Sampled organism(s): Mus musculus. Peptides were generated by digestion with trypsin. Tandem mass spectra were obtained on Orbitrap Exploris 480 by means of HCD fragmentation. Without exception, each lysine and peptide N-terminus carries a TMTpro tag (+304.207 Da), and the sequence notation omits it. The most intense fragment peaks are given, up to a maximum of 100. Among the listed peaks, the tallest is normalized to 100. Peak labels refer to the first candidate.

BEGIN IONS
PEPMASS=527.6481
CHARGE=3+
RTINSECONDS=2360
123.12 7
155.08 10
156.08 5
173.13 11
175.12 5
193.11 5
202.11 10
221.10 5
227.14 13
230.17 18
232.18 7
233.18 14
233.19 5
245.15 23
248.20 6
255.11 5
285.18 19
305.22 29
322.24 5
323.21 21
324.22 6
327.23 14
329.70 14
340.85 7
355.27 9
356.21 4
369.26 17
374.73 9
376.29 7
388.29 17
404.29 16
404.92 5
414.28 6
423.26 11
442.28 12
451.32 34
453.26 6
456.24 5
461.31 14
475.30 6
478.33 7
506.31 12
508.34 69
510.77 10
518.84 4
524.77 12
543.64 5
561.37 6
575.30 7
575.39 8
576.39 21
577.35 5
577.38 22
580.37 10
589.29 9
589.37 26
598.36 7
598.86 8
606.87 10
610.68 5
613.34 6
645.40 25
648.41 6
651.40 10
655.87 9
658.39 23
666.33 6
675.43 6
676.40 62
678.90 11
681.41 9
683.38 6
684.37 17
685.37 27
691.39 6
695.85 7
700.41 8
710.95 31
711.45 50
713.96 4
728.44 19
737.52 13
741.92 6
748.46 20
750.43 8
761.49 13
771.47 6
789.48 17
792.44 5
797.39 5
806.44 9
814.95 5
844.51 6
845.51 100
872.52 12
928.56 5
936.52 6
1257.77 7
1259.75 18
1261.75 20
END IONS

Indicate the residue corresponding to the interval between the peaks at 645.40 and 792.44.
Here the gap is 147.04, a match for methionine (M) with oxidation with its residue mass of 147.04.

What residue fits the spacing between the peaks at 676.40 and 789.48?
A difference of 113.08 is observed; it matches leucine or isoleucine (L/I), residue mass 113.08.

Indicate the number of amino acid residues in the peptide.
It has 9 residues.

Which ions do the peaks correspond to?
451.32  y1 +K
508.34  y2 +G
645.40  y3 +H
323.21  y3^2+
792.44  y4 +M[+15.9949]
404.29  b1 +V
461.31  b2 +G
589.37  b3 +Q
676.40  b4 +S
789.48  b5 +I
936.52  b6 +M[+15.9949]
728.44  y4-64
928.56  y6-64
658.39  b4-18
771.47  b5-18
872.52  b6-64
376.29  a1
561.37  a3
648.41  a4
761.49  a5
506.31  prec-64^3+
305.22  intact tag

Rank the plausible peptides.
VGQSIM[+15.9949]HGK
Confidence: 90%

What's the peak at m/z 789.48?
mz=789.48; ion=b5; description=the first 5 residues (VGQSI), charge 1+

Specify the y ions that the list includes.
y1, y2, y3 and y4.

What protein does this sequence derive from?
Adenylate cyclase type 9 (Adcy9, P51830), residues 313 to 321.

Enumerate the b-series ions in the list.
b1, b2, b3, b4, b5 and b6.